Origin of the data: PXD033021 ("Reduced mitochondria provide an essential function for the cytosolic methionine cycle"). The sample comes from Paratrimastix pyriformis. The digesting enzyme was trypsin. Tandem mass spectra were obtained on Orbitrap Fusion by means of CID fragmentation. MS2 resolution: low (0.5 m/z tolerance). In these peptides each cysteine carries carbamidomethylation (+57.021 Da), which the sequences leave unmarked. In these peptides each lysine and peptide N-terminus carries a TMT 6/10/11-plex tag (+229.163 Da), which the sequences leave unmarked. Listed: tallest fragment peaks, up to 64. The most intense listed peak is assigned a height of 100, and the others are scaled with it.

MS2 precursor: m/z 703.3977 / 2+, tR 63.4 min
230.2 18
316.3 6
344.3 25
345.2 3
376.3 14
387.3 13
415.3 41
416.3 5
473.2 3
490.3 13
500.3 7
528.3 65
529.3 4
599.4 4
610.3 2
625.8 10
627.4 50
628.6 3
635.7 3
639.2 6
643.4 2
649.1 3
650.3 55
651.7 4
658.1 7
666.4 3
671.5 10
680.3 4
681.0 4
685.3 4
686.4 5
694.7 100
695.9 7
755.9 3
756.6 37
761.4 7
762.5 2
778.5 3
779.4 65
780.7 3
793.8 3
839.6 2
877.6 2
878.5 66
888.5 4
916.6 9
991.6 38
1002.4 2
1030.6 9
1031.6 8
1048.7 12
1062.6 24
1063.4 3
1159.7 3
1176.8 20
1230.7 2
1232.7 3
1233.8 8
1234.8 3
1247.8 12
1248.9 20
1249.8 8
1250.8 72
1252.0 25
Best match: NALVECNK
Estimated confidence: almost certain
Elemental formula: C54[13C]8H106N14[15N]2O18S | Calculated mass: 1404.7801 Da | Precursor mass error: +0.5 ppm | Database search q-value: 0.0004 | Organism: Paratrimastix pyriformis
Fragment ions: 694.7 -> p-H2O++ | 878.5 -> y5 | 779.4 -> y4 | 528.3 -> b3 | 650.3 -> y3 | 627.4 -> b4 | 415.3 -> b2 | 991.6 -> y6 | 756.6 -> b5 | 344.3 -> b1 | 1062.6 -> y7 | 376.3 -> y1 | 387.3 -> a2 | 490.3 -> y2 | 916.6 -> b6 | 1030.6 -> b7 | 761.4 -> y4-H2O | 500.3 -> a3 | 316.3 -> a1 | 416.3 -> b2 13C | 599.4 -> a4 | 888.5 -> a6 | 529.3 -> b3 13C | 473.2 -> y2-NH3 | 610.3 -> b4-NH3